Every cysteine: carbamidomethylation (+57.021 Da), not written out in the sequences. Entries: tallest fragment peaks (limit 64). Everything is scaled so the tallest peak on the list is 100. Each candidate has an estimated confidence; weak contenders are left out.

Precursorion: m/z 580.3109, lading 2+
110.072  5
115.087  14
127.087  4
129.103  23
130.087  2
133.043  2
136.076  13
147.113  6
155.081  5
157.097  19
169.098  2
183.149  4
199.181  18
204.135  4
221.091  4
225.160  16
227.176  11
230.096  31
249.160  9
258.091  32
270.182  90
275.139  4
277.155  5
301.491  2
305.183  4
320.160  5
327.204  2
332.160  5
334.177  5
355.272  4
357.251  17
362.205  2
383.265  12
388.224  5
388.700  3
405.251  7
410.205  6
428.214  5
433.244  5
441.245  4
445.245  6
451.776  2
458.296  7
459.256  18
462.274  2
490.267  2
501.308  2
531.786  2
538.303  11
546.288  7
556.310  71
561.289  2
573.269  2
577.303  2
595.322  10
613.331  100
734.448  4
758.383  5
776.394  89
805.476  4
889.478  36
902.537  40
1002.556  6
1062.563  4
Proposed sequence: PCPAYITPLK
Assignment confidence: 0.99
Not ruled out: -
PTMs: only the fixed ones
Formula: C54H86N12O14S
Calculated monoisotopic mass: 1158.6107 Da
Mass error: -3.0 ppm
Backbone bonds with an ion: 7 of 9
Observed mass: 1158.607 Da
Fragment annotation: [(147.11, "y1"), (357.25, "y3"), (458.30, "y4"), (734.45, "y6"), (805.48, "y7"), (902.54, "y8"), (451.78, "y8 2+"), (1062.56, "y9"), (531.79, "y9 2+"), (258.09, "b2"), (129.10, "y1-H2O"), (130.09, "y1-NH3"), (230.10, "a2"), (133.04, "immonium C(cam)"), (136.08, "immonium Y")]

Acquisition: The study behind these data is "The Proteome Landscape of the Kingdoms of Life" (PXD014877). Proteins were cut into peptides with trypsin. MS instrument: Q Exactive | fragmentation: HCD.